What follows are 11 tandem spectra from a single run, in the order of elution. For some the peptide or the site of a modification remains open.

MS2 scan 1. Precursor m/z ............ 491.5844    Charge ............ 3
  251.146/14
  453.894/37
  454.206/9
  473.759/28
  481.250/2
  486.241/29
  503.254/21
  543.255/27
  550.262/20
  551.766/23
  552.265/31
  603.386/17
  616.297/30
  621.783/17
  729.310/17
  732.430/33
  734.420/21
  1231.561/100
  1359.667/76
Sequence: IKEARENEDVNR
Estimated probability: 90%
Ion assignments:
  1231.561 y10
  1359.667 y11
  453.894 y11^3+
  552.265 y9^2+ M+1
  616.297 y10^2+
  543.255 b9^2+
  551.766 y9^2+
  503.254 y4
  729.310 y6-NH3

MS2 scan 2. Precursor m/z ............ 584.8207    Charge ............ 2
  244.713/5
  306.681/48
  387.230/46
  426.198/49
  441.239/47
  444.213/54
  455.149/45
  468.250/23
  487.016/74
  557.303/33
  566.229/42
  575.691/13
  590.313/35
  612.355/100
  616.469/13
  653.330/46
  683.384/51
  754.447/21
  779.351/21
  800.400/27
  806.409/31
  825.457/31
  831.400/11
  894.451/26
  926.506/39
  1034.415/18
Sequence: ELTAAAPTAPAR
Estimated probability: 90%
Ion assignments:
  612.355 y6
  683.384 y7
  306.681 y6^2+
  926.506 y10
  557.303 b6
  825.457 y9
  468.250 b5-H2O

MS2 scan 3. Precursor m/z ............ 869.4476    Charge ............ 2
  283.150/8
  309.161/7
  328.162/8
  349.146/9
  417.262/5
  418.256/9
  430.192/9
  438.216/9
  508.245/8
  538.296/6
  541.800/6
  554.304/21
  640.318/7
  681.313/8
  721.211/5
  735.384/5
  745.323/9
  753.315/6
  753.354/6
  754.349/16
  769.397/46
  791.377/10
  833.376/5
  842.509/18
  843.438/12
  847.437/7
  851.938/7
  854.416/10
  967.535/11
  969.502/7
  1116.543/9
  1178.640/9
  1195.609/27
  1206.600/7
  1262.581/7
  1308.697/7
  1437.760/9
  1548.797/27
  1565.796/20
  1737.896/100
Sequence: ATQEINNVVSQHELR
Estimated probability: 99%
Ion assignments:
  1737.896 prec
  769.397 y6
  1195.609 y10
  1548.797 y13-NH3
  554.304 y4
  1565.796 y13
  754.349 b7-NH3
  967.535 y8
  430.192 b4
  1437.760 y12
  328.162 NNV internal
  1308.697 y11
  969.502 b9
  753.354 b7-H2O

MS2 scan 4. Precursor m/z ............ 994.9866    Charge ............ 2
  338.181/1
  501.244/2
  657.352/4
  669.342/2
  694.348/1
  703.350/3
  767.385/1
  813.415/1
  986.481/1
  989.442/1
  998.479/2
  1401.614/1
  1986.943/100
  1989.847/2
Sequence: HSLYPAGEAAYATPDNIAK
Estimated probability: 60%
Ion assignments:
  657.352 y6
  501.244 b4
  669.342 b6
  338.181 b3
  986.481 prec-NH3^2+

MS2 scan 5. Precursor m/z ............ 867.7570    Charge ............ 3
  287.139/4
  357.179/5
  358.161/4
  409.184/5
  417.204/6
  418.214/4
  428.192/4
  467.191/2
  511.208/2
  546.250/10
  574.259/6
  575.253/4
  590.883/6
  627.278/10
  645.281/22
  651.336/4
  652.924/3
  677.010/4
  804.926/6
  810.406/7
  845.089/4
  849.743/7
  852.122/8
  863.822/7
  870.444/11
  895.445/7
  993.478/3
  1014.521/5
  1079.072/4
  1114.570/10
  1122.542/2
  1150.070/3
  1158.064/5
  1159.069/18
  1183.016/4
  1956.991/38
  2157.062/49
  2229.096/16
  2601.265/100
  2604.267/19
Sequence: ASGASAEAPAAVAAADVAAGKDEATMAAR
Estimated probability: 60%
Ion assignments:
  2601.265 prec
  2157.062 y23
  1956.991 y21
  645.281 b8
  1114.570 y24^2+
  627.278 b8-H2O
  574.259 b7
  1158.064 y25^2+
  357.179 AADV internal
  1014.521 y22^2+
  287.139 b4

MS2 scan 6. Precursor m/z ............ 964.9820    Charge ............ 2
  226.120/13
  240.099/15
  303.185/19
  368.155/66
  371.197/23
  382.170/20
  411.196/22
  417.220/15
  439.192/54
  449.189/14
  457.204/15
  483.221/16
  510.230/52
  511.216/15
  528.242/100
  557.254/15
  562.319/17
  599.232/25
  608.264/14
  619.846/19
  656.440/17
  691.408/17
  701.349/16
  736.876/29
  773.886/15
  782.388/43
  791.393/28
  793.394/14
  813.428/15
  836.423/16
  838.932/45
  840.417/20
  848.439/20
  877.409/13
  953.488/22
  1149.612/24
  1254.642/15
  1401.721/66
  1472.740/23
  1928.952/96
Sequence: EQQAAPEDQELKITLSE
Estimated probability: 90%
Ion assignments:
  528.242 b5
  1928.952 prec
  1401.721 y12
  368.155 b3-H2O
  439.192 b4-H2O
  510.230 b5-H2O
  838.932 b15-H2O^2+
  782.388 b14-H2O^2+
  736.876 y13^2+
  791.393 b14^2+
  599.232 PEDQE internal
  1472.740 y13
  701.349 y12^2+
  836.423 y15^2+
  511.216 b5-NH3
  240.099 b2-H2O
  457.204 b4
  608.264 b6-NH3

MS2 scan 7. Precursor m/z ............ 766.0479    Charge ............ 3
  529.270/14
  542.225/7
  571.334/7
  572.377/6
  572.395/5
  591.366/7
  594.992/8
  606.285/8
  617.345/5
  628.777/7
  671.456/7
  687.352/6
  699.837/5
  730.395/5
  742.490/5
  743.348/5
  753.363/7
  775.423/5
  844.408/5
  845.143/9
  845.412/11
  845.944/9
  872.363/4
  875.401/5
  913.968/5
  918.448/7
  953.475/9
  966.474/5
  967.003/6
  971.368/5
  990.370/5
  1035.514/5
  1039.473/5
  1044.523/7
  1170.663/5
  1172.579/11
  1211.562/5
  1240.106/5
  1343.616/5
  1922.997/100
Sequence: (ac)-MEAPPDSNQNEDALAVVAVKR
Estimated probability: 90%
Ion assignments:
  1922.997 y18
  953.475 y18-NH3^2+
  671.456 y6
  572.395 y5
  742.490 y7
  1170.663 y11

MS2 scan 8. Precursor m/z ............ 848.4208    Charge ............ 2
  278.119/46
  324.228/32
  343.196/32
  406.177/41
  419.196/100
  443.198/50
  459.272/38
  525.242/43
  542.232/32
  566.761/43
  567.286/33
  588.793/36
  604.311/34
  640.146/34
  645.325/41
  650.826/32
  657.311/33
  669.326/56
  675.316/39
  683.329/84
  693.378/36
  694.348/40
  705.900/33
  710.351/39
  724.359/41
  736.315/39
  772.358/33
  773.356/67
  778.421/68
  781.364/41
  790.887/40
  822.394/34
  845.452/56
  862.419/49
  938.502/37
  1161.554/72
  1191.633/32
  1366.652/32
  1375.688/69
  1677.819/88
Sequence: YNQVDNKGELFGVNV
Estimated probability: 90%
Ion assignments:
  683.329 b12^2+
  1161.554 b10
  862.419 b7
  278.119 b2
  406.177 b3
  781.364 b14-NH3^2+
  724.359 b13-NH3^2+
  1191.633 y11

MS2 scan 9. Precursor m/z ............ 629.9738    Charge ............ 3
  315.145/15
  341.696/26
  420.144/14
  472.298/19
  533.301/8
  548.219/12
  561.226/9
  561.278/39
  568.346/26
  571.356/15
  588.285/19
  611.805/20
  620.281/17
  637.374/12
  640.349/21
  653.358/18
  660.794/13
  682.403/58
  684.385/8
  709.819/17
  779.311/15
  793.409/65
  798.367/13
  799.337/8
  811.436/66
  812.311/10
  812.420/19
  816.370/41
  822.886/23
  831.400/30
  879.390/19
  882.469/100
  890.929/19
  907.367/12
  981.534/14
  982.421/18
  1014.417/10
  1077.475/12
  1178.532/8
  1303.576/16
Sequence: VQWFDAC(cam)VAENPAVGPK
Estimated probability: 90%
Ion assignments:
  882.469 y9
  811.436 y8
  793.409 y8-H2O
  561.278 b4
  568.346 y6
  341.696 y7^2+
  981.534 y10
  1077.475 b9
  907.367 b7

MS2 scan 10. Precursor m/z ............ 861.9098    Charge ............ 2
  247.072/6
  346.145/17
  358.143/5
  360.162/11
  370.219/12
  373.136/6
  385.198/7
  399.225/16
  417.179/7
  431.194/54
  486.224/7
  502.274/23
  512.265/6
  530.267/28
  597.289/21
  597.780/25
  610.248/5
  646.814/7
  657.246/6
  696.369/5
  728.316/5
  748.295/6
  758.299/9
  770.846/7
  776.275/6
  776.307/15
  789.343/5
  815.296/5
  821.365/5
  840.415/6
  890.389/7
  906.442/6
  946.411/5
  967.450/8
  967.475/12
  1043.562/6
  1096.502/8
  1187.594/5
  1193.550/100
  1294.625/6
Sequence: ALMDVPEMDAMTIGTK
Estimated probability: 90%
Ion assignments:
  1193.550 y11
  431.194 b4
  530.267 b5
  597.289 y11^2+
  346.145 MDV internal
  1096.502 y10
  967.450 y9
  646.814 y12^2+
  247.072 MD internal
  358.143 PEM internal

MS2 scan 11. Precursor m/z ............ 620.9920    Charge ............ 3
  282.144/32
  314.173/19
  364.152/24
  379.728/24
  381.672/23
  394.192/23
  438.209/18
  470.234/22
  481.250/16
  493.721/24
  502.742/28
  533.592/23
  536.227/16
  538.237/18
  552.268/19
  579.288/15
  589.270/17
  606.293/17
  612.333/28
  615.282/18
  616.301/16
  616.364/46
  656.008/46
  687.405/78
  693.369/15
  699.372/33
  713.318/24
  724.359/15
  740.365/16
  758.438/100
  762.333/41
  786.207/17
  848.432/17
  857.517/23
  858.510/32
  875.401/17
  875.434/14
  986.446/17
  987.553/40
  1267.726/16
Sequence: FDTTAPELEVAAGELGIK
Estimated probability: 90%
Ion assignments:
  758.438 y8
  687.405 y7
  616.364 y6
  762.333 b7
  379.728 y8^2+
  364.152 b3
  857.517 y9
  615.282 b6-H2O
  875.401 b8
  848.432 y17-H2O^2+
  986.446 b9-H2O
  536.227 b5

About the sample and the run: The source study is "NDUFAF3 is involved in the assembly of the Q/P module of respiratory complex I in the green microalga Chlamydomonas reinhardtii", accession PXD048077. The sample was obtained from Chlamydomonas reinhardtii. Peptides were produced with trypsin as the protease. Data were collected on Q Exactive.